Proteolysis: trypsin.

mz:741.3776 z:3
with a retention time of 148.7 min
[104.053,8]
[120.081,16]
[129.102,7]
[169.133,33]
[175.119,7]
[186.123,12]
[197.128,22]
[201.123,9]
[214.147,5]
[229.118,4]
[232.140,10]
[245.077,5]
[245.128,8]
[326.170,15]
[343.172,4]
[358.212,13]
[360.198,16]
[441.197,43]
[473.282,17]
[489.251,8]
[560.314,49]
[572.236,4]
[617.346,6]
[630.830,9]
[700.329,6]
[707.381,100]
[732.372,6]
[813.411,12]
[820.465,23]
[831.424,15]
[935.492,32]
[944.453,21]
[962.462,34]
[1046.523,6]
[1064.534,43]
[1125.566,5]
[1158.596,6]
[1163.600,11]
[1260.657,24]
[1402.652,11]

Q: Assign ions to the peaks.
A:
m/z 104.053: imm. M
m/z 120.081: imm. F
m/z 169.133: int. PV-CO
m/z 175.119: y1
m/z 197.128: int. PV
m/z 201.123: int. SI
m/z 229.118: int. VE
m/z 232.140: y2
m/z 245.077: int. ED
m/z 245.128: int. PF
m/z 326.170: int. PVE
m/z 343.172: y3-NH3
m/z 358.212: int. PFL
m/z 360.198: y3
m/z 441.197: int. PVED
m/z 473.282: y4
m/z 489.251: int. PFLM
m/z 560.314: y5
m/z 630.830: y11²⁺
m/z 700.329: b6-H2O
m/z 707.381: y6
m/z 813.411: b7-H2O
m/z 820.465: y7
m/z 831.424: b7
m/z 935.492: y8
m/z 944.453: b8-H2O
m/z 962.462: b8
m/z 1046.523: y9-H2O
m/z 1064.534: y9
m/z 1163.600: y10
m/z 1260.657: y11
m/z 1402.652: b12

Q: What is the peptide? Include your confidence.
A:
#1 ETDKPFLMPVEDIFSIQGR [99%]

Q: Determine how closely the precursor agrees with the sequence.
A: Calc. m/z 741.3769, error +0.9 ppm.

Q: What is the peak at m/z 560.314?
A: The ion observed at m/z 560.314 is y5. It represents the last 5 residues (SIQGR), charge 1+.

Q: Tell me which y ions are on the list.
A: y1, y2, y3, y4, y5, y6, y7, y8, y9, y10 and y11.